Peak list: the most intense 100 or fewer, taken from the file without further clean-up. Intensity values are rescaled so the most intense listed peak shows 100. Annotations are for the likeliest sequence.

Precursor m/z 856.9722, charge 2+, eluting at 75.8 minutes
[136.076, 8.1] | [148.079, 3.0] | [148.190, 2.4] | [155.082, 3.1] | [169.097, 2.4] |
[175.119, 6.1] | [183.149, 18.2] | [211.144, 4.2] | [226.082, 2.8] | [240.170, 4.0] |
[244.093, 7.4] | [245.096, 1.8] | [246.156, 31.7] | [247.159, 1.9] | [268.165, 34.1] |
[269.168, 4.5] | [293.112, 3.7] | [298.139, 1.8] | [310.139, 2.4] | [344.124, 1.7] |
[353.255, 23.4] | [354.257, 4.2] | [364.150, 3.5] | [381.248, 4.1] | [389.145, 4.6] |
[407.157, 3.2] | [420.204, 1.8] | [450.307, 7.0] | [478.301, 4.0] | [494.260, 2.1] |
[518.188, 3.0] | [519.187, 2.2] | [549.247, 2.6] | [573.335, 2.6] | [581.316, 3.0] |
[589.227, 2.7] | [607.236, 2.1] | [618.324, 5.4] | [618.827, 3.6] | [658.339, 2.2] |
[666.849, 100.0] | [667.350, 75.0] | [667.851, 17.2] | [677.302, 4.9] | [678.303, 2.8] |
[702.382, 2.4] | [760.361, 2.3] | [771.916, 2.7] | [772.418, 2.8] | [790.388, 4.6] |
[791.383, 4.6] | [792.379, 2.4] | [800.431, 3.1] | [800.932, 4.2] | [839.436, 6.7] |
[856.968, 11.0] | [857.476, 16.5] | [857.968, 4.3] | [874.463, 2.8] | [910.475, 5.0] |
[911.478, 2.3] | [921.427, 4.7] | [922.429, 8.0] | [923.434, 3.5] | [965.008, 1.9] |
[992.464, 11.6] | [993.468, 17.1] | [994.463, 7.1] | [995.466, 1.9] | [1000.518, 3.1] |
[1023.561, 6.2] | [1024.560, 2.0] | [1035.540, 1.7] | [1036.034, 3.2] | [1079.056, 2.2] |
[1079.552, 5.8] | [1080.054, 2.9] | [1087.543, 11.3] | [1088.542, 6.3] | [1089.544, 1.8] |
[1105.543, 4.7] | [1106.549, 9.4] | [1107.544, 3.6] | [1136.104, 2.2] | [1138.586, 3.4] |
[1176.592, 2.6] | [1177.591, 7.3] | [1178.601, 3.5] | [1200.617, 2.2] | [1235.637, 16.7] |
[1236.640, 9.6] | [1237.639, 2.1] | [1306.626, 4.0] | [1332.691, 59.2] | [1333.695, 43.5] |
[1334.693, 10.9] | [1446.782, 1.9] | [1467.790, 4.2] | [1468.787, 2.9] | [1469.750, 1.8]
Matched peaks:
m/z 175.12: y1
m/z 246.16: y2
m/z 573.34: y5
m/z 702.38: y6
m/z 839.44: y7
m/z 910.48: y8
m/z 1023.56: y9
m/z 1138.59: y10
m/z 1235.64: y11
m/z 618.32: y11^2
m/z 1332.69: y12
m/z 666.85: y12^2
m/z 771.92: y14^2
m/z 800.43: y15^2
m/z 268.17: b3
m/z 381.25: b4
m/z 478.30: b5
m/z 1467.79: b14
m/z 658.34: y12-NH3^2
m/z 240.17: a3
m/z 353.26: a4
m/z 450.31: a5
m/z 856.97: prec^2
m/z 155.08: int(GP)
m/z 183.15: int(PL-CO)
m/z 211.14: int(PL)
m/z 310.14: int(PPD)
m/z 494.26: int(PPDLA)
m/z 247.16: y2 iso1
m/z 269.17: b3 iso1
m/z 354.26: a4 iso1
m/z 618.83: y11^2 iso1
m/z 667.35: y12^2 iso1
m/z 667.85: y12^2 iso2
m/z 772.42: y14^2 iso1
m/z 800.93: y15^2 iso1
m/z 857.48: prec^2 iso1
m/z 911.48: y8 iso1
m/z 1024.56: y9 iso1
m/z 1236.64: y11 iso1
m/z 1237.64: y11 iso2
m/z 1333.70: y12 iso1
m/z 1334.69: y12 iso2
m/z 1468.79: b14 iso1
Candidate: LGPLPPDLAHEIVDAR [0.99]
Modifications: none
Chemical formula: C77H125N21O23
Monoisotopic mass: 1711.9257 Da
Mass error: +2.4 ppm
Intensity explained: 72%
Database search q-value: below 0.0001
Protein match: RNA methyltransferase, TrmH family, group 3 (Pden_3826, A1B8P8)
Residues: 61-76
Protein's organism: Paracoccus denitrificans
Likely interfering peptide: ENYEAIAMLQEMNR (2+, m/z 856.39): b2 244.09, b3 407.16, y3 420.20, y4 549.25, b5 607.24, y5 677.30, y6 790.39, y7 921.43, y8 992.46, y9 1105.54, y10 1176.59

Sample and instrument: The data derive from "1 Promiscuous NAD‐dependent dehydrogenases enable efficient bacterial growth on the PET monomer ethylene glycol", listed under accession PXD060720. The analysed material came from Paracoccus denitrificans SD1. The sample: material: cells. Enzyme: trypsin. Acquired on Orbitrap Exploris 480 with HCD.